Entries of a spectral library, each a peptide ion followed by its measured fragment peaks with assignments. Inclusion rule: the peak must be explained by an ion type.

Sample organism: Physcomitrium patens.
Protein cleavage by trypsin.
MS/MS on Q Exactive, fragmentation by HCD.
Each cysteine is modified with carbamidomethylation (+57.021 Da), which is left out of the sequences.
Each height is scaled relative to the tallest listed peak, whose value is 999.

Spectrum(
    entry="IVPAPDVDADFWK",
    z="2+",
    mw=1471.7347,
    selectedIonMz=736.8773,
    mz_values=[129.102,130.086,141.102,147.112,159.092,169.097,185.092,185.165,213.087,213.160,310.212,312.155,333.192,480.258,498.220,546.753,582.269,613.244,630.801,666.329,781.351,880.420,995.449,1092.504,1163.537,1260.592],
    intensity_values=[32,48,644,88,77,574,77,444,227,200,33,85,64,106,31,999,56,93,131,145,211,209,162,788,92,216],
    ann=["y1-H2O","y1-NH3","int(PA-CO)","y1","W immonium","int(PA)","int(PD-CO)","a2","int(PD)","b2","b3","int(PDV)","y2","y3","y8++","y9++","y10++","int(PDVDAD)","y11++","y5","y6","y7","y8","y9","y10","y11"]
)
Posterior probability: 99%

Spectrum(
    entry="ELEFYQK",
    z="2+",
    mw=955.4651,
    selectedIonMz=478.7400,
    mz_values=[101.071,102.055,120.081,129.102,130.086,136.076,147.113,215.139,225.123,243.133,249.123,257.161,258.144,259.107,275.172,277.118,283.144,292.129,311.139,354.165,438.235,568.274,585.304,696.335,714.345,827.429],
    intensity_values=[133,693,999,301,233,688,348,788,427,66,72,237,508,33,264,149,107,210,44,224,410,67,384,197,351,58],
    ann=["Q immonium","a1","F immonium","y1-H2O","y1-NH3","Y immonium","y1","a2","b2-H2O","b2","int(EF-CO)","y2-H2O","y2-NH3","int(EF-H2O)","y2","int(EF)","int(FY-CO)","int(YQ)","int(FY)","b3-H2O","y3","y4-NH3","y4","y5-H2O","y5","y6"]
)
Posterior probability: 99%

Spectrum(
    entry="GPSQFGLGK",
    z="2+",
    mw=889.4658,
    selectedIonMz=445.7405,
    mz_values=[101.071,120.081,127.086,129.102,137.073,147.113,155.081,186.123,204.134,228.134,317.219,374.241,417.228,521.309,632.343,736.400],
    intensity_values=[142,397,999,421,326,292,696,145,362,618,114,336,291,328,130,606],
    ann=["Q immonium","F immonium","a2","y1-H2O","b2-H2O","y1","b2","y2-H2O","y2","int(GLG)","y3","y4","y8++","y5","y6-NH3","y7"]
)
Posterior probability: 99%